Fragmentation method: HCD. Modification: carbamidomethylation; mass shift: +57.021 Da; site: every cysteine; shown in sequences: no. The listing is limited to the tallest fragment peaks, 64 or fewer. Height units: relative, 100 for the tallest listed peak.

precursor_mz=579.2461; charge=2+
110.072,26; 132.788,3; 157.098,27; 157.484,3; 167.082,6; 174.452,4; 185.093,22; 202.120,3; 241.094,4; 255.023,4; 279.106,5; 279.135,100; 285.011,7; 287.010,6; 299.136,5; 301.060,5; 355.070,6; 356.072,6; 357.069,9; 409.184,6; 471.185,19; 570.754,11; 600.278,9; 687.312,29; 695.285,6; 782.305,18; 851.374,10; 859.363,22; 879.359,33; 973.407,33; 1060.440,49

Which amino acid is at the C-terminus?
Y = tyrosine.

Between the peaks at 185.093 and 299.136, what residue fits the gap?
The step is 114.043; asparagine (N) has residue mass 114.043 and matches it.

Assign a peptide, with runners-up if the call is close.
PSNGDSPSHPY
Posterior probability: 99%

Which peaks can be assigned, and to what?
- 279.135: y2
- 600.278: y5
- 687.312: y6
- 859.363: y8
- 973.407: y9
- 1060.440: y10
- 185.093: b2
- 299.136: b3
- 471.185: b5
- 879.359: b9
- 167.082: b2-H2O
- 157.098: a2
- 409.184: SPSH internal
- 110.072: H immonium